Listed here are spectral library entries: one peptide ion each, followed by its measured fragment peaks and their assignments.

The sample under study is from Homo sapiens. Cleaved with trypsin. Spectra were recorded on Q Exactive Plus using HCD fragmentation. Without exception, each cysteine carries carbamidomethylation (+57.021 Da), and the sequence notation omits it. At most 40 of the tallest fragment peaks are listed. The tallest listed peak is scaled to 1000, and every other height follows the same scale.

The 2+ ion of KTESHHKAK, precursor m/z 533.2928
84.081 242 <imm K-NH3>
91.058 35
97.388 125
101.108 28 <a1>
115.037 27
124.965 81
129.102 315 <y1-H2O>
130.087 26 <y1-NH3>
147.113 38 <y1>
158.964 1000
167.055 162
218.150 101 <y2>
221.085 72
225.043 243
227.022 24
239.095 507
260.939 101
262.113 39
284.618 86
293.333 23
299.061 170
300.831 79
317.653 132
330.662 38
339.667 144
345.888 27
346.245 30 <y3>
397.887 26
419.207 224
460.242 30 <b8 2+>
469.245 46 <y8 2+>
483.303 25 <y4>
524.286 140 <precursor-H2O 2+>
524.782 132 <precursor-NH3 2+>
720.341 36 <b6>
724.172 23
836.429 34 <y7>
848.437 34 <b7>
919.466 35 <b8>
937.487 131 <y8>
How sure: confident, 99%

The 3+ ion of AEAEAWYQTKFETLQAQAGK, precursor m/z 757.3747
84.045 186 <imm E-H2O>
84.081 99 <imm K-NH3>
86.097 397 <imm L/I>
101.071 215 <imm Q>
102.055 280 <imm E>
120.081 409 <imm F>
129.102 240 <y1-H2O>
136.076 73 <imm Y>
147.113 95 <y1>
155.081 258
159.092 152 <imm W>
173.092 719 <a2>
175.119 114
201.087 1000 <b2>
204.134 145 <y2>
226.118 163
233.165 174
240.098 98
242.150 98 <internal LQ>
258.124 85 <internal AW>
272.124 365 <b3>
275.171 157 <y3>
299.171 80
369.139 71
401.166 75 <b4>
440.177 105
474.267 129 <y5>
602.324 86 <y6>
655.384 109
664.390 823
707.908 105
806.919 142 <y14 2+>
816.457 106 <y8>
854.544 313
899.959 122 <y15 2+>
935.477 148 <y16 2+>
955.591 126
1035.518 118 <y18 2+>
1092.568 110 <y10>
1102.672 98
How sure: confident, 99%

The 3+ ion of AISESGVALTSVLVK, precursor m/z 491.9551
84.045 58 <imm E-H2O>
84.081 57 <imm K-NH3>
86.097 928 <imm L/I>
87.045 1000
89.060 855
97.388 62
101.060 86
102.055 213 <imm E>
103.039 278
103.076 56
113.060 140
117.091 56
120.081 106
129.102 102 <y1-H2O>
130.086 62 <y1-NH3>
131.070 278
133.086 956
147.065 60
147.113 110 <y1>
157.086 79
157.133 570 <a2>
175.096 183
177.112 387
185.128 152 <b2>
189.087 112
191.091 61
217.082 125
219.123 121
221.138 56
235.117 51
246.181 70 <y2>
359.265 57 <y3>
416.257 115
417.259 118
474.261 72
513.229 54
545.366 86 <y5>
646.412 234 <y6>
759.497 100 <y7>
830.533 96 <y8>
How sure: confident, 99%

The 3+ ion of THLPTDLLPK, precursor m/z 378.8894
84.045 82
84.081 260 <imm K-NH3>
86.097 1000 <imm L/I>
87.045 267
88.040 164 <imm D>
89.060 171
97.065 83
99.045 112
101.060 62
103.039 98
110.072 100 <imm H>
115.076 65
120.081 152
129.102 294 <y1-H2O>
130.086 101 <y1-NH3>
133.086 136
136.076 119
141.054 114
147.113 235 <y1>
149.023 195
159.065 69
167.070 72
169.086 125
175.119 85
185.081 194
195.123 63
199.180 80
201.123 66
211.144 70 <internal LP>
226.155 151 <y2-H2O>
239.114 299 <b2>
244.165 878 <y2>
252.650 179
266.958 89
325.164 77
352.198 554 <b3>
357.249 170 <y3>
376.197 104
585.360 68 <y5>
665.325 91 <b6>
How sure: confident, 99%